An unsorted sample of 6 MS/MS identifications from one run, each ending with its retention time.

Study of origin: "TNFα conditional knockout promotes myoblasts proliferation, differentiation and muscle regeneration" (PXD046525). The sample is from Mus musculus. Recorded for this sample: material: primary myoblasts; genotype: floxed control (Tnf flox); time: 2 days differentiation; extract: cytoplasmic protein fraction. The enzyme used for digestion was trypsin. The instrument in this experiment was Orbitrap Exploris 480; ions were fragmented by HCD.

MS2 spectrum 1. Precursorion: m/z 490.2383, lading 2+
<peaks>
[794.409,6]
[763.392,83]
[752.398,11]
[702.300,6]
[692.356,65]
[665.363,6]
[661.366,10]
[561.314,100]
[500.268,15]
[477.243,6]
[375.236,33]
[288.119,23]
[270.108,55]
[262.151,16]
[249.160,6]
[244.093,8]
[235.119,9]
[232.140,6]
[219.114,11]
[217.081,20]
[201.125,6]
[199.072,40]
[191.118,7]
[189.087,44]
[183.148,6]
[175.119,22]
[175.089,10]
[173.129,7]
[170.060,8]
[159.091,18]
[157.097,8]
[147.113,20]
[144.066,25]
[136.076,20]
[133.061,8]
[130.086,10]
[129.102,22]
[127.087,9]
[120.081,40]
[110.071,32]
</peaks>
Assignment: DTAMWLSR (99%)
Fragment annotation:
y4: 561.314
y6: 763.392
y5: 692.356
b3-H2O: 270.108
a2: 189.087
b2-H2O: 199.072
y3: 375.236
b3: 288.119
y1: 175.119
b2: 217.081
imm(W): 159.091
y2: 262.151
int LS-CO: 173.129
int LS: 201.125
Elution time: 44.2 minutes

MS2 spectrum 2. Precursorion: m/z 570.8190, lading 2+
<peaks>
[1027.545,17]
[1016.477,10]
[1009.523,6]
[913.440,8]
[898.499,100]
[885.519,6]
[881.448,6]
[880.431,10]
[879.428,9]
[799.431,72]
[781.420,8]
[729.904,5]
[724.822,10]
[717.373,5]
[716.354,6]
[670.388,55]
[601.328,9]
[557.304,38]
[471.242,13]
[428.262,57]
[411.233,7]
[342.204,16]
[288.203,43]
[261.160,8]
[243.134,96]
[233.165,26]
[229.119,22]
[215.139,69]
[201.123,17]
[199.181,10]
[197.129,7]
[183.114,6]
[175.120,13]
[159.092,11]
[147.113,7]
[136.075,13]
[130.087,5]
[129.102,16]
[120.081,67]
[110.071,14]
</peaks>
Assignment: LEVEIEPGVR (99%)
Fragment annotation:
y8: 898.499
b2: 243.134
y7: 799.431
a2: 215.139
y4: 428.262
y6: 670.388
y5: 557.304
int EV: 229.119
y9: 1027.545
int EV-CO: 201.123
b3: 342.204
y1: 175.120
b4: 471.242
y7-H2O: 781.420
y4-NH3: 411.233
y9-H2O: 1009.523
Elution time: 45.9 minutes

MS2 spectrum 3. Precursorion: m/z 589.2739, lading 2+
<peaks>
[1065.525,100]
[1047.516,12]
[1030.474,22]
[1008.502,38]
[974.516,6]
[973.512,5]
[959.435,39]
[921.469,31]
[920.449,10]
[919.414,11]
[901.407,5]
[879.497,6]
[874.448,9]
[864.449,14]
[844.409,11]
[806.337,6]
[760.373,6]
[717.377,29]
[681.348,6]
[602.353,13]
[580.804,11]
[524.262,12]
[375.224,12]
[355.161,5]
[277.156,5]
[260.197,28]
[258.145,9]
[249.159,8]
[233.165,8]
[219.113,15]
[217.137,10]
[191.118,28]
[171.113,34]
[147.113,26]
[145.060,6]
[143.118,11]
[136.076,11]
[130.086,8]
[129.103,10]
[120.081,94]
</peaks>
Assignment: FADYEEYIK (99%)
Fragment annotation:
imm(F): 120.081
y7: 959.435
y2: 260.197
a2: 191.118
y1: 147.113
y8: 1030.474
b2: 219.113
imm(Y): 136.076
y6: 844.409
y1-H2O: 129.103
y1-NH3: 130.086
y5: 681.348
Elution time: 48.2 minutes

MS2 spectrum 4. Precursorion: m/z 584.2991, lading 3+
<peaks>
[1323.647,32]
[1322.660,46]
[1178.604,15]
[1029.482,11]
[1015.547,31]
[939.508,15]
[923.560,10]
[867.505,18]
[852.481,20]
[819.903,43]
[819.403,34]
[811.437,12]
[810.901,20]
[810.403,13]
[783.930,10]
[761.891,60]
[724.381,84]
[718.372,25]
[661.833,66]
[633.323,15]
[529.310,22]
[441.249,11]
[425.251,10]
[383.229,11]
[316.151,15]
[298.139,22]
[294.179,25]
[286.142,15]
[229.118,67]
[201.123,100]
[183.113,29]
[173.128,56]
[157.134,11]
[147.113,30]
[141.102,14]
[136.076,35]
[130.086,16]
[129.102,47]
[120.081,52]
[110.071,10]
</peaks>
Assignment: LN(deam)SIGSYYKPWFFK (99%)
Fragment annotation:
a2: 201.123
y5: 724.381
b2: 229.118
y10²⁺: 661.833
y12²⁺: 761.891
imm(F): 120.081
y1-H2O: 129.102
y10: 1322.660
y13²⁺+i: 819.903
imm(Y): 136.076
y13²⁺: 819.403
y7: 1015.547
y1: 147.113
y2: 294.179
y11²⁺: 718.372
b3-H2O: 298.139
y13-H2O²⁺+i: 810.901
y6: 852.481
y1-NH3: 130.086
y9²⁺: 633.323
y8: 1178.604
b3: 316.151
y13-H2O²⁺: 810.403
y3: 441.249
Elution time: 77.1 minutes

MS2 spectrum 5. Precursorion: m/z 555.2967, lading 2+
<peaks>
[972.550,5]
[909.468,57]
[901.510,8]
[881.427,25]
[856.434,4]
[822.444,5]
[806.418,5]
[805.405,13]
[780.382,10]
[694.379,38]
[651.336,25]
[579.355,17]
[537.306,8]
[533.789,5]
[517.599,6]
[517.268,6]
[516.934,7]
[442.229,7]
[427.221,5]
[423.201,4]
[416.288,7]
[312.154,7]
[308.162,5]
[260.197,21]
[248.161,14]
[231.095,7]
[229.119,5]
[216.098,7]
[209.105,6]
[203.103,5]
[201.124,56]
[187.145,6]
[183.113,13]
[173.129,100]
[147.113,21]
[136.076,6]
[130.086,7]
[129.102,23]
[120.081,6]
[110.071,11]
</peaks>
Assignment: SLSQN(deam)YGVLK (99%)
Fragment annotation:
a2: 173.129
y8: 909.468
b2: 201.124
y6: 694.379
y1-H2O: 129.102
y1: 147.113
y2: 260.197
y5: 579.355
b2-H2O: 183.113
y7-NH3: 805.405
y4: 416.288
y1-NH3: 130.086
int SQ: 216.098
imm(Y): 136.076
y7: 822.444
Elution time: 35.2 minutes

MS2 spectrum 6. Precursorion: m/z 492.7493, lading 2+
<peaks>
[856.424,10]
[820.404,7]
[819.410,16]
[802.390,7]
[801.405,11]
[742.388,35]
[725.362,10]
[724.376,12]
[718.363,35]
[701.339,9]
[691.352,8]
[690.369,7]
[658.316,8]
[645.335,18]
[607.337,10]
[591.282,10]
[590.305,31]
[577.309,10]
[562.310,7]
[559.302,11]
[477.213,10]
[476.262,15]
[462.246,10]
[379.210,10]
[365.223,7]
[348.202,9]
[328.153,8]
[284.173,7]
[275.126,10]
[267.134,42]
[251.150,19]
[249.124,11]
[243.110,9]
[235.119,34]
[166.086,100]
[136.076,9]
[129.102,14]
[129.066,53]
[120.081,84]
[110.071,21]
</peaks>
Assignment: GANPHLQTF (99%)
Fragment annotation:
y1: 166.086
imm(F): 120.081
b2: 129.066
y2: 267.134
y6: 742.388
b7: 718.363
int PH: 235.119
b6: 590.305
imm(H): 110.071
int HL: 251.150
y5: 645.335
b8: 819.410
int PHLQ: 476.262
y6-H2O: 724.376
y2-H2O: 249.124
b8-H2O: 801.405
int NPHL: 462.246
y6-NH3: 725.362
y7: 856.424
int PHLQT: 577.309
int HLQ: 379.210
b3: 243.110
int PHL: 348.202
b7-NH3: 701.339
a7: 690.369
b8-NH3: 802.390
a6: 562.310
Elution time: 28.5 minutes